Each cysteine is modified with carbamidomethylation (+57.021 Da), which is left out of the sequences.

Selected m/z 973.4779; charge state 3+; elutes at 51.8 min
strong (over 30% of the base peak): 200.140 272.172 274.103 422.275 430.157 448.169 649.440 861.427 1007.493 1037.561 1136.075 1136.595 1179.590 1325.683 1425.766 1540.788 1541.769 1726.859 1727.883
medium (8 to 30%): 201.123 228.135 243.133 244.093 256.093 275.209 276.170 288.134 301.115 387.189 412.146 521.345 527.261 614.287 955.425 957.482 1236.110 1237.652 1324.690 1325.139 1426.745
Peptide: SSSGELSGTVTWWDTSTVGSEDKVFKK
Probability correct: 99%
Modified residues: none
Monoisotopic mass: 2917.3981 Da
Error: +4.7 ppm
Neutral mass: 2917.412 Da
Order not fixed by the main ion series: S1-E5, G8-V10, T11-W12, S16-V18, G19-D22
Fragment assignments: y9 at 1037.561 | y21++ at 1179.590 | SGE internal at 274.103 | y15 at 1726.859 | y14 at 1540.788 | y13 at 1425.766 | b5 at 448.169 | y20++ at 1136.075 | y5 at 649.440 | b5-H2O at 430.157 | y17++ at 1007.493 | y3 at 422.275 | y12 isotope at 1325.683 | SGE-H2O internal at 256.093 | y4 at 521.345 | y12 at 1324.690 | SGEL internal at 387.189 | b3-H2O at 244.093 | LS internal at 201.123 | TW internal at 288.134 | FK internal at 276.170 | y2 at 275.209 | y22++ at 1236.110 | b4-H2O at 301.115 | EL internal at 243.133

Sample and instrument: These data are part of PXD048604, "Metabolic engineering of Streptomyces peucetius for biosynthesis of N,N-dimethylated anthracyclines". The analysed material came from Streptomyces peucetius subsp. caesius. Enzyme used for proteolysis: trypsin. Measured on Q Exactive HF (HCD).